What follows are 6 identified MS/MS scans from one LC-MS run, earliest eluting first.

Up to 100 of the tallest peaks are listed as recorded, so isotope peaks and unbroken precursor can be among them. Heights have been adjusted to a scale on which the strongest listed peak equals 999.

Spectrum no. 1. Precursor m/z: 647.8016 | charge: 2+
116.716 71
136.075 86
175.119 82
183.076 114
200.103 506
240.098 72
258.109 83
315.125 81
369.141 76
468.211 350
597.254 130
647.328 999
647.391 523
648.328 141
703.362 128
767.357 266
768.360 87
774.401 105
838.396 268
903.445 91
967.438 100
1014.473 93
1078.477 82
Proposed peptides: {"AQQEAGLESM(ox)SK": "very strong"}
Matched peaks:
* 183.076 = b2-NH3
* 200.103 = b2
* 240.098 = QE-H2O internal
* 258.109 = QE internal
* 468.211 = y4
* 597.254 = y5
* 703.362 = y7-CH4SO
* 767.357 = y7
* 768.360 = y7 M+1
* 774.401 = y8-CH4SO
* 838.396 = y8
* 903.445 = y9-CH4SO
* 967.438 = y9
* 1078.477 = y10-NH3

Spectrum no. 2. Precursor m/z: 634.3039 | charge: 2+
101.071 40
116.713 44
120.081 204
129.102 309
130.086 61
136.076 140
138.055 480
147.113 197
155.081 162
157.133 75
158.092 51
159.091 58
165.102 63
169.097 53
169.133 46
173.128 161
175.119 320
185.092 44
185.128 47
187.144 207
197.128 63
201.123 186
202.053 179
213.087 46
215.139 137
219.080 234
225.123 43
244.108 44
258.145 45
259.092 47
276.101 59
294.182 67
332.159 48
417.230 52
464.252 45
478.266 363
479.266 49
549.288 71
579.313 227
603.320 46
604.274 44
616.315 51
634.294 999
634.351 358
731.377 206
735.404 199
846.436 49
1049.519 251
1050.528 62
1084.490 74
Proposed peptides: {"AM(ox)GEQGVTPSFK": "very strong"}
Matched peaks:
* 101.071 = imm. Q
* 120.081 = imm. F
* 129.102 = y1-H2O
* 130.086 = y1-NH3
* 147.113 = y1
* 155.081 = b2-CH4SO
* 219.080 = b2
* 258.145 = GVT internal
* 276.101 = b3
* 294.182 = y2
* 332.159 = PSF internal
* 478.266 = y4
* 479.266 = y4 M+1
* 579.313 = y5
* 735.404 = y7
* 846.436 = y8-NH3
* 1049.519 = y10
* 1050.528 = y10 M+1

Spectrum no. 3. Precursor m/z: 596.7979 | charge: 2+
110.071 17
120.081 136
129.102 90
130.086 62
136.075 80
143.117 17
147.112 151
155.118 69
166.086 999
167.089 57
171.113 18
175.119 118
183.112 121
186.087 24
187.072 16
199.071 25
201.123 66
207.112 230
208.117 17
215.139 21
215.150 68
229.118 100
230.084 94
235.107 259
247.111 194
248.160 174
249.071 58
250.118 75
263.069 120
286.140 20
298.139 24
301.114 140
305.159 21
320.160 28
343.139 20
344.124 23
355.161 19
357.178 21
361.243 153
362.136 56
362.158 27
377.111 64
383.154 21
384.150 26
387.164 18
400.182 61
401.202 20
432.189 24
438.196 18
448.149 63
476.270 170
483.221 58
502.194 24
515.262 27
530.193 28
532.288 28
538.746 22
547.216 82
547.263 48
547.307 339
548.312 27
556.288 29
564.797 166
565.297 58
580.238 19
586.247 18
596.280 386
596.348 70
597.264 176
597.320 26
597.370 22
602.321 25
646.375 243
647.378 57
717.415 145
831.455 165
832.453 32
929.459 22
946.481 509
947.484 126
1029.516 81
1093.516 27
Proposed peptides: {"VM(ox)DNAVADLTK": "very strong"}
Matched peaks:
* 129.102 = y1-H2O
* 130.086 = y1-NH3
* 147.112 = y1
* 183.112 = b2-CH4SO
* 247.111 = b2
* 248.160 = y2
* 286.140 = VAD internal
* 298.139 = b3-CH4SO
* 301.114 = DNA internal
* 344.124 = b3-H2O
* 357.178 = AVAD internal
* 361.243 = y3
* 362.136 = b3
* 377.111 = M(ox)DN internal
* 400.182 = DNAV internal
* 401.202 = ADLT internal
* 448.149 = M(ox)DNA internal
* 476.270 = y4
* 483.221 = b5-CH4SO
* 515.262 = y10-CH4SO^2
* 530.193 = b5-NH3
* 538.746 = y10-NH3^2
* 547.216 = b5
* 547.263 = y10^2
* 547.307 = y5
* 548.312 = y5 M+1
* 564.797 = precursor-CH4SO^2
* 565.297 = precursor-CH4SO^2 M+1
* 646.375 = y6
* 647.378 = y6 M+1
* 717.415 = y7
* 831.455 = y8
* 832.453 = y8 M+1
* 929.459 = y9-NH3
* 946.481 = y9
* 947.484 = y9 M+1
* 1029.516 = y10-CH4SO
* 1093.516 = y10

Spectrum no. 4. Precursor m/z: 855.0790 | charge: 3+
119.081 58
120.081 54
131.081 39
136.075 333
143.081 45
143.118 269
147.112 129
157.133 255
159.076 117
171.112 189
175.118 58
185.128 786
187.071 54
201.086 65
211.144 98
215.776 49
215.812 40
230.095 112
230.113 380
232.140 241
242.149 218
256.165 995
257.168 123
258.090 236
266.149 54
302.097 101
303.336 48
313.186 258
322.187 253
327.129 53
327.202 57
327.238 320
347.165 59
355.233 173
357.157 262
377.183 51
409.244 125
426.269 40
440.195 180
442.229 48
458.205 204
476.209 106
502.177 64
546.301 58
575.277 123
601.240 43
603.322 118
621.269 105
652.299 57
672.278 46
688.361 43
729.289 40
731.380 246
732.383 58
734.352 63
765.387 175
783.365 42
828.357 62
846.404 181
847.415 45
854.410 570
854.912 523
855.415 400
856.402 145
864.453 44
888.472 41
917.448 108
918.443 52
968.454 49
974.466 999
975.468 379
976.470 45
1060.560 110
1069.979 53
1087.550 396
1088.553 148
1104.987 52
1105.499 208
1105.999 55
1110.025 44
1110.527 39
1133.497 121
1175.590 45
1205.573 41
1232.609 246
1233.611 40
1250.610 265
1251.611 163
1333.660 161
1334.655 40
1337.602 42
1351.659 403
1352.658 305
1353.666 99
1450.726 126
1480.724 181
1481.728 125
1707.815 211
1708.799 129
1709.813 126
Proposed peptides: {"IAAVAEDGEPC(cam)VTYIGADGAGHYVK": "very strong"}
Matched peaks:
* 136.075 = imm. Y
* 143.081 = AA internal
* 143.118 = AV-CO internal
* 147.112 = y1
* 157.133 = a2
* 159.076 = GE-CO internal
* 171.112 = AV internal
* 185.128 = b2
* 187.071 = GE internal
* 201.086 = AE internal
* 230.095 = PC(cam)-CO internal
* 242.149 = AAV internal
* 256.165 = b3
* 257.168 = b3 M+1
* 258.090 = PC(cam) internal
* 302.097 = EDG internal
* 313.186 = AAVA internal
* 327.238 = a4
* 355.233 = b4
* 357.157 = PC(cam)V internal
* 409.244 = y3
* 426.269 = b5
* 458.205 = PC(cam)VT internal
* 546.301 = y4
* 603.322 = y5
* 621.269 = PC(cam)VTY internal
* 731.380 = y7
* 732.383 = y7 M+1
* 734.352 = PC(cam)VTYI internal
* 846.404 = y8
* 847.415 = y8 M+1
* 917.448 = y9
* 974.466 = y10
* 975.468 = y10 M+1
* 976.470 = y10 M+2
* 1087.550 = y11
* 1088.553 = y11 M+1
* 1104.987 = y21^2
* 1232.609 = y12-H2O
* 1233.611 = y12-H2O M+1
* 1250.610 = y12
* 1251.611 = y12 M+1
* 1333.660 = y13-H2O
* 1334.655 = y13-H2O M+1
* 1351.659 = y13
* 1352.658 = y13 M+1
* 1353.666 = y13 M+2
* 1450.726 = y14
* 1707.815 = y16

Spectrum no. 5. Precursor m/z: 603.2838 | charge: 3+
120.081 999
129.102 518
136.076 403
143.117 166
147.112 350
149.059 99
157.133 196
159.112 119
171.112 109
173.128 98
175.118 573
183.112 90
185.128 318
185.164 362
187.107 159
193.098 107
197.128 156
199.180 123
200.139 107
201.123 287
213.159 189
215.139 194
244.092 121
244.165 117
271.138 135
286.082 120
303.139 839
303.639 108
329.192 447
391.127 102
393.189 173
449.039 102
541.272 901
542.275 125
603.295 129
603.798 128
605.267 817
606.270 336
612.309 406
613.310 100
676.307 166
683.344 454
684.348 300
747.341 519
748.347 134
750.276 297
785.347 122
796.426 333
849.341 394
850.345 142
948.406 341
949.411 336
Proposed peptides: {"AGDM(ox)PFDVVIAAPDAM(ox)R": "very strong"}
Matched peaks:
* 120.081 = imm. F
* 157.133 = IA-CO internal
* 175.118 = y1
* 185.128 = IA internal
* 185.164 = VI-CO internal
* 213.159 = VI internal
* 244.092 = b3
* 271.138 = y5-CH4SO^2
* 303.139 = y5^2
* 303.639 = y5^2 M+1
* 329.192 = y3-CH4SO
* 391.127 = b4
* 393.189 = y3
* 541.272 = y5-CH4SO
* 542.275 = y5-CH4SO M+1
* 605.267 = y5
* 606.270 = y5 M+1
* 612.309 = y6-CH4SO
* 613.310 = y6-CH4SO M+1
* 676.307 = y6
* 683.344 = y7-CH4SO
* 684.348 = y7-CH4SO M+1
* 747.341 = y7
* 748.347 = y7 M+1
* 750.276 = b7
* 785.347 = b8-CH4SO
* 796.426 = y8-CH4SO
* 849.341 = b8
* 850.345 = b8 M+1
* 948.406 = b9
* 949.411 = b9 M+1

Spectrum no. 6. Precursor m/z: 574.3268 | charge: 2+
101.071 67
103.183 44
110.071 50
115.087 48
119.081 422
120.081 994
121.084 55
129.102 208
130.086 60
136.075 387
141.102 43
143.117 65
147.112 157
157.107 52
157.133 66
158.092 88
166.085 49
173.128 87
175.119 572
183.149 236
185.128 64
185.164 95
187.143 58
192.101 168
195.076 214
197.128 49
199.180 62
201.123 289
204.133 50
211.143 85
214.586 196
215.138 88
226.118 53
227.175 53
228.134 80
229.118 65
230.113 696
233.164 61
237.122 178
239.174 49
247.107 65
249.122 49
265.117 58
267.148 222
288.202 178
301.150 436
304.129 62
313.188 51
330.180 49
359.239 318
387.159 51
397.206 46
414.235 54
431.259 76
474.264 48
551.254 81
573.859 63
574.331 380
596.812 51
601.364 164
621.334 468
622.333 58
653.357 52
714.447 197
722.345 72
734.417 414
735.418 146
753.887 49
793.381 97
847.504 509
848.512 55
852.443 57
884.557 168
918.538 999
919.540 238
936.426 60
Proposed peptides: {"TQALIFDAIR": "very strong"}
Matched peaks:
* 101.071 = imm. Q
* 120.081 = imm. F
* 121.084 = imm. F M+1
* 157.107 = y1-H2O
* 157.133 = AL-CO internal
* 158.092 = y1-NH3
* 175.119 = y1
* 185.128 = AL internal
* 199.180 = LI-CO internal
* 227.175 = LI internal
* 230.113 = b2
* 288.202 = y2
* 301.150 = b3
* 313.188 = QAL internal
* 359.239 = y3
* 397.206 = b4-NH3
* 414.235 = b4
* 474.264 = y4
* 621.334 = y5
* 622.333 = y5 M+1
* 734.417 = y6
* 735.418 = y6 M+1
* 847.504 = y7
* 848.512 = y7 M+1
* 918.538 = y8
* 919.540 = y8 M+1

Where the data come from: Digestion of the proteins employed trypsin. Instrument for these spectra: Q Exactive HF.